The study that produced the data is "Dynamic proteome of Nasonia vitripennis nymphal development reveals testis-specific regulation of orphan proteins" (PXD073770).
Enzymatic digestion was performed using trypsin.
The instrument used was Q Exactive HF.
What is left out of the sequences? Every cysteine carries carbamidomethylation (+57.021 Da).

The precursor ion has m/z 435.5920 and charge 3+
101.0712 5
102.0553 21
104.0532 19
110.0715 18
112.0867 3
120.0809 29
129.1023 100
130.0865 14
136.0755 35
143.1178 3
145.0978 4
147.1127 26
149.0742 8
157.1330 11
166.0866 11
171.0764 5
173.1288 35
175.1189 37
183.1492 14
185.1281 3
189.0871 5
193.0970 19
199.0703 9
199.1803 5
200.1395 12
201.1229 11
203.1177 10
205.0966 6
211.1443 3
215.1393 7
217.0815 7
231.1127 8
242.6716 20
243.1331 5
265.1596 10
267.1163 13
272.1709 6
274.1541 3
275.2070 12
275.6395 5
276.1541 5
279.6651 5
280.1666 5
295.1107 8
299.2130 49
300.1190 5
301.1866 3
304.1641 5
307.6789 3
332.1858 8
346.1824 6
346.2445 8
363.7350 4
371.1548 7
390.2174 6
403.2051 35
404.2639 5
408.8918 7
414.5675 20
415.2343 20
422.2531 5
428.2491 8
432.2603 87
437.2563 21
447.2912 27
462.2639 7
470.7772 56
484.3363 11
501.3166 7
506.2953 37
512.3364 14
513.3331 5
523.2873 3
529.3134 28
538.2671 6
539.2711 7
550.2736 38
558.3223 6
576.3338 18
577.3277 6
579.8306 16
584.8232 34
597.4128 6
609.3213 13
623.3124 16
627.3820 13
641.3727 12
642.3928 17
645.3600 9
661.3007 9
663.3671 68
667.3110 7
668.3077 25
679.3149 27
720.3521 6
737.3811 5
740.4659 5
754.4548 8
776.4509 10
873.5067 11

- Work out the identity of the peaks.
  m/z 102.06: E immonium
m/z 120.08: F immonium
m/z 129.10: y1-H2O
m/z 130.09: y1-NH3
m/z 147.11: y1
m/z 265.16: b5++
m/z 275.21: y2
m/z 279.67: y5-H2O++
m/z 301.19: int(TAK)
m/z 304.16: int(FGV)
m/z 332.19: y6++
m/z 346.24: y3
m/z 404.26: a4
m/z 415.23: b4-NH3
m/z 428.25: y8-H2O++
m/z 432.26: b4
m/z 437.26: y8++
m/z 447.29: y4
m/z 501.32: a5
m/z 506.30: y10-H2O++
m/z 529.31: b5
m/z 558.32: y5-H2O
m/z 576.33: y5
m/z 579.83: b11++
m/z 642.39: b6
m/z 645.36: y6-H2O
m/z 663.37: y6
m/z 776.45: y7
m/z 873.51: y8

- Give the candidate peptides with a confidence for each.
  KFGVPLSETAKK - almost certain
Likely co-fragmented peptide: RKGGIIEFGGNR (3+), giving y1 175.12, y3 346.18, y4 403.21, y5 550.27, y6 679.31, b7 754.45